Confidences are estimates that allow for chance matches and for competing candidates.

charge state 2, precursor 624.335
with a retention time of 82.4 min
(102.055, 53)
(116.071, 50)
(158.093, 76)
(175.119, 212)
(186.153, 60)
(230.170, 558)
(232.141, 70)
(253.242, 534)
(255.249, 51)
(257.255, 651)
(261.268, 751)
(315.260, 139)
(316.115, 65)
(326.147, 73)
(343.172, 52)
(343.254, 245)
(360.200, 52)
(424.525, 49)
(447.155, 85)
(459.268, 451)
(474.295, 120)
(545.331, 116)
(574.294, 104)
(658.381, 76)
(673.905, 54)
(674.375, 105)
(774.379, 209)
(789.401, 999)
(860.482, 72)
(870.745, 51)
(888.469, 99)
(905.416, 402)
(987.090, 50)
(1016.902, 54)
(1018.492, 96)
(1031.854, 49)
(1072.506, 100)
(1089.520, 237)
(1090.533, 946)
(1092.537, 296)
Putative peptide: [+229.1629]-LMAEDVQGR
Estimated probability: 0.99
Mods: a TMT 6/10/11-plex tag on the N-terminus | Theoretical neutral mass: 1246.6543 Da | Intensity explained: 49% | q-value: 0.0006 | Protein match: Small ribosomal subunit protein eS1 (MGAL_10B057105, A0A8B6CX88) | Position in protein: 69-77 | Precursor neutral mass: 1246.655 Da
Ions assigned:
- 102.055: imm(E)
- 158.093: y1-NH3
- 175.119: y1
- 230.170: cleaved tag
- 232.141: y2
- 315.260: a1
- 316.115: internal-AED
- 343.172: y3-NH3
- 343.254: b1
- 360.200: y3
- 447.155: internal-MAED
- 459.268: y4
- 474.295: b2
- 545.331: b3
- 574.294: y5
- 674.375: b4
- 774.379: y7
- 789.401: b5
- 888.469: b6
- 905.416: y8

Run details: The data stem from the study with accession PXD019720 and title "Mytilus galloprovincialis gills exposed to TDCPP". In terms of species, the sample is from Mytilus galloprovincialis. Sample details: run type: fraction series; material: gills; mixed conditions: control, solvent control (acetone) and TDCPP 10 µg/L at 7 and 28 days; extract: high pH reversed-phase peptide fraction; fraction: fraction 3. The enzyme used for digestion was trypsin. The peptides were measured on LTQ Orbitrap Elite.